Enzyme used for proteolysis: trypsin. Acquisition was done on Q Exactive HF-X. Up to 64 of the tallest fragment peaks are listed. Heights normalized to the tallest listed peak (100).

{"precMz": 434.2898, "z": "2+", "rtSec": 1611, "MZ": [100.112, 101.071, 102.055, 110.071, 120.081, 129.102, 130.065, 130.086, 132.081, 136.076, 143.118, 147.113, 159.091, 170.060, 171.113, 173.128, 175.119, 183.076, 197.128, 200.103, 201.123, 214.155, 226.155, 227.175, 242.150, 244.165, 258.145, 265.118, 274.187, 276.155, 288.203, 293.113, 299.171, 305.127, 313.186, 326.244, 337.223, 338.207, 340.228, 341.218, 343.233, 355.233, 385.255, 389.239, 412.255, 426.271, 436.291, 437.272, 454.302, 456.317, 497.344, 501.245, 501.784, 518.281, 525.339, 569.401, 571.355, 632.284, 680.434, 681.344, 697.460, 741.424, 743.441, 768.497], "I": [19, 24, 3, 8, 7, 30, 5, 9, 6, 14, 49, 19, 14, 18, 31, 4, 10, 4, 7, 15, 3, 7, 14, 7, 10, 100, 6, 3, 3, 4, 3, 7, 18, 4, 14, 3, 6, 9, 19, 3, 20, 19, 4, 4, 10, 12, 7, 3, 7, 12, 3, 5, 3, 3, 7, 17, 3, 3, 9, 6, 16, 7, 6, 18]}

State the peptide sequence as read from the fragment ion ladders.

The precursor's neutral mass is 866.565 Da, given m/z 434.2898 and charge 2+.

y series, read from the C-terminus, starting from water plus a proton (19.018):
y1 147.113: +128.095 = K
y2 244.165: +97.052 = P
y3 343.233: +99.068 = V
y4 456.317: +113.084 = L/I
y5 569.401: +113.084 = L/I
y6 697.460: +128.059 = Q
y7 768.497: +71.037 = A
From the final y ion to the full peptide (MH+): 99.08 = V

b series, N-terminal end first, starting from the mass of a proton (1.007):
b2 171.113: +170.106 = a gap that fits A + V, or G + L/I (order open)
b3 299.171: +128.058 = Q
b4 412.255: +113.084 = L/I
b5 525.339: +113.084 = L/I
From the final b ion to the full peptide (MH+, water subtracted): 324.22 = residues not identified by this step

Record: peptide VAQIIVPK, matched; mass 866.559 Da, calculated. These steps cannot tell L from I.

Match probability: 90%
Assigned peaks:
244.165,y2
143.118,a2
171.113,b2
129.102,y1-18
101.071,Imm-Q
343.233,y3
355.233,int. QII
147.113,y1
299.171,b3
768.497,y7
569.401,y5
697.460,y6
200.103,int. AQ
313.186,int. AQI
226.155,y2-18
456.317,y4
426.271,int. AQII
242.150,int. QI
412.255,b4
680.434,y6-17
130.086,y1-17
214.155,int. QI-28
454.302,int. QIIV
227.175,int. II
525.339,b5
197.128,int. VP
326.244,int. IIV
497.344,a5